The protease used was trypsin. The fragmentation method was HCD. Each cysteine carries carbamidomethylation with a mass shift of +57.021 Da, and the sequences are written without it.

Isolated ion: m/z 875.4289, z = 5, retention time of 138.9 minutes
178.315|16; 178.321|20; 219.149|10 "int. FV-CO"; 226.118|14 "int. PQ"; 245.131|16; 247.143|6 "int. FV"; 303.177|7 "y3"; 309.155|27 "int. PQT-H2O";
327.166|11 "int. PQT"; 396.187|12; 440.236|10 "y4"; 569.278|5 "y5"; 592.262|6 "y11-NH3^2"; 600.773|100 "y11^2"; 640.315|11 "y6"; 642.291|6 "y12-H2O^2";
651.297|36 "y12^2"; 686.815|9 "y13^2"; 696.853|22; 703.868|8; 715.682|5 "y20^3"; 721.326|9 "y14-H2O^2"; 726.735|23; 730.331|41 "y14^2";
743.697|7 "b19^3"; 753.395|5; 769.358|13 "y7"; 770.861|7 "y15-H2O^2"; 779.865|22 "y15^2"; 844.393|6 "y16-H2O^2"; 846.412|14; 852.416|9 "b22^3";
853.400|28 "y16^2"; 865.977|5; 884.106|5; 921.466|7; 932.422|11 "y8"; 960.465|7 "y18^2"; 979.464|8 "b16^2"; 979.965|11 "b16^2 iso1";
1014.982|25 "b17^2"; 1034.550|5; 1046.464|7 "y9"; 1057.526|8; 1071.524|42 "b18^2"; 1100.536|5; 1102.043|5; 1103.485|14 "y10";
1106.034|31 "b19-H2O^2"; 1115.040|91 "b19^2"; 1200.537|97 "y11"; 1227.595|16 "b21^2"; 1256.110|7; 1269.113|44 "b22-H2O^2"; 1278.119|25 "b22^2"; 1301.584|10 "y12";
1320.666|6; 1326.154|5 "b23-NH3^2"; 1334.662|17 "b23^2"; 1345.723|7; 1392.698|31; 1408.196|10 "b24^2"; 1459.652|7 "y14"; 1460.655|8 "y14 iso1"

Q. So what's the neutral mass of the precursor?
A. 4372.108 Da, found by subtracting 1.00728 from the m/z and multiplying the difference by 5.

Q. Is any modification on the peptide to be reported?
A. The answer is no.

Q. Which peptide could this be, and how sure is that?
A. LPSALDNRPMRFDEWEAISPQTIFVSATPGNYEAEHAGR
Match probability: 99%

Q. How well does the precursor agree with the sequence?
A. Error in ppm: +2.5 (calculated m/z 875.4267).

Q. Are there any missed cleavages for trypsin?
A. Yes, 1: after R11.

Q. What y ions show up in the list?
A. y3, y4, y5, y6, y7, y8, y9, y10, y11, y12, y13, y14, y15, y16, y18 and y20.